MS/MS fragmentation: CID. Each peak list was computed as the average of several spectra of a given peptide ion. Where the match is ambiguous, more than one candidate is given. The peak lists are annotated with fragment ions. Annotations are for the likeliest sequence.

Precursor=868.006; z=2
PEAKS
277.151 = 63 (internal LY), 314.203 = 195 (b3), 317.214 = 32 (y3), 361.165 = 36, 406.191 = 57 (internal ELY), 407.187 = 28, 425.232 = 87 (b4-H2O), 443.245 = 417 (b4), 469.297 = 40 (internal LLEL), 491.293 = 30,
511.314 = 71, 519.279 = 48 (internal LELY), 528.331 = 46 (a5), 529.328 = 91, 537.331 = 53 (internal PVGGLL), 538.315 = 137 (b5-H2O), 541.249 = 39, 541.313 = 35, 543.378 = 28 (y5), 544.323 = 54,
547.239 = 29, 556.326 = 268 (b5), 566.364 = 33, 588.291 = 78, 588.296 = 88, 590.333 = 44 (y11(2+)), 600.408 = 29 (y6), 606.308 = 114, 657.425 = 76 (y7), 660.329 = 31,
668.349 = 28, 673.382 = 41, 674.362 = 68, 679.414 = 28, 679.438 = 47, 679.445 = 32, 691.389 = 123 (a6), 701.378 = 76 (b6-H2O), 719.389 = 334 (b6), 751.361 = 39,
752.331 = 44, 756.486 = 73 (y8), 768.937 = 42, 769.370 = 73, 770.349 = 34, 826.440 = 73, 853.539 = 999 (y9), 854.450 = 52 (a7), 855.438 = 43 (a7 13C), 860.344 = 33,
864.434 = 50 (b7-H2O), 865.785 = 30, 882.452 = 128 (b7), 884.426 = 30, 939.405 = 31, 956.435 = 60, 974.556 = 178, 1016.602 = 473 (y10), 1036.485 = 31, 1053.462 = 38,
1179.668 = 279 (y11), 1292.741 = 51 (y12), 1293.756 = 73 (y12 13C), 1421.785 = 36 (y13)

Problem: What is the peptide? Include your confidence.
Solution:
1) SLLELYYPVGGLLGIK (99%)

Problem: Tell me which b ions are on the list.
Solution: b3, b4, b5, b6 and b7.